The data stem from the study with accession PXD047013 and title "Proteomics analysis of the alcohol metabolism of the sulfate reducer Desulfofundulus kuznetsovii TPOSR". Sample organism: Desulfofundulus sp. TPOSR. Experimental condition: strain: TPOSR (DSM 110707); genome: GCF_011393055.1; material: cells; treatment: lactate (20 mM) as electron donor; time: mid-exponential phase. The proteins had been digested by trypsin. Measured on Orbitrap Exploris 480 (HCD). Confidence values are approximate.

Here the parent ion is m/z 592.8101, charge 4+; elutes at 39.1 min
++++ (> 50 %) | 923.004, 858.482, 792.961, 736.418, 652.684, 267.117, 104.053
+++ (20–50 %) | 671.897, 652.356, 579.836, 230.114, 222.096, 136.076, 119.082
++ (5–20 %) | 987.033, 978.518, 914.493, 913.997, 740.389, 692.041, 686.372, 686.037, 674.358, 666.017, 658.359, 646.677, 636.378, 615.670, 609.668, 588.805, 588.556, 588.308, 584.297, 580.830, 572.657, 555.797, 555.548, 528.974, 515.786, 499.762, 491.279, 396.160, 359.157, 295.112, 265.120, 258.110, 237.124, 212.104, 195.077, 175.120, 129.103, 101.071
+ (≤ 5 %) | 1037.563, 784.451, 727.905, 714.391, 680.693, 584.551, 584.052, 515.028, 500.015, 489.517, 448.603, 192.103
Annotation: 101.071 Imm-Q, 104.053 Imm-M, 136.076 Imm-Y, 175.120 y1, 212.104 int. TQ-H2O, 230.114 int. TQ, 237.124 int. YT-CO, 258.110 int. QE, 265.120 int. YT, 267.117 a2, 295.112 b2, 359.157 int. TQE, 396.160 b3, 491.279 y12^3, 515.786 y8^2, 528.974 y13^3, 572.657 y14^3, 579.836 y9^2, 588.308 precursor-H2O^4, 588.556 precursor-NH3^4, 588.805 precursor-NH3^4 M+1, 615.670 y15^3, 636.378 y10^2, 658.359 y16^3, 671.897 y11^2, 692.041 y17^3, 727.905 y12-NH3^2, 736.418 y12^2, 784.451 y13-NH3^2, 792.961 y13^2, 858.482 y14^2, 913.997 y15-H2O^2, 914.493 y15-NH3^2, 923.004 y15^2, 978.518 y16-NH3^2, 987.033 y16^2, 1037.563 y17^2
Call: MYTQEMLEAIKLVEQTRER [confident]
Modified residues: none
Elemental formula: C101H170N28O33S2
Monoisotopic mass: 2367.1927 Da
Error: +7.9 ppm
Order taken from the database: M1-Y2, L12-E18